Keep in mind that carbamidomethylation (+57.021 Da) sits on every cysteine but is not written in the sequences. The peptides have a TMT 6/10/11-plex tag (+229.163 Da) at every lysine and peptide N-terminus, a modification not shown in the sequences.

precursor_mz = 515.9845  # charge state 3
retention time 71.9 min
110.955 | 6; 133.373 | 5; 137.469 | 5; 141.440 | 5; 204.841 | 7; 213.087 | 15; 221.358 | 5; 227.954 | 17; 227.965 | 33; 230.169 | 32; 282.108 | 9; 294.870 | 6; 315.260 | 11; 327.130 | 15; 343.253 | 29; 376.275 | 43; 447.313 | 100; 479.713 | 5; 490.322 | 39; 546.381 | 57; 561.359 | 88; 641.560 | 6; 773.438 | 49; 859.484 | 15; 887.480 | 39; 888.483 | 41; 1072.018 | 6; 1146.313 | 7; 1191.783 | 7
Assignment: IFAPDNIVAK
Confidence: 99%
Formula: C67[13C]8H122N14[15N]2O18
Error: -1.0 ppm
Intensity explained: 82%
Backbone bonds with an ion: 8 of 9
Taxon: Drosophila melanogaster
Peak identities:
213.087 internal-PD
230.169 intact tag
315.260 a1
327.130 internal-PDN
343.253 b1
376.275 y1
447.313 y2
490.322 b2
546.381 y3
561.359 b3
773.438 b5
859.484 a6
887.480 b6
888.483 b6 13C

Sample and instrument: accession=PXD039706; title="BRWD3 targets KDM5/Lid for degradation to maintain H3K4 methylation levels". Sampled organism(s): Drosophila melanogaster. The sample: material: embryos; time: 18-24 h after egg laying; extract: anti-HA immunoprecipitation; mixed conditions: BRWD3-HA IP and Oregon-R control IP, 3 replicates each. Proteins were subjected to digestion with trypsin. Recorded with HCD fragmentation (instrument: Orbitrap Fusion).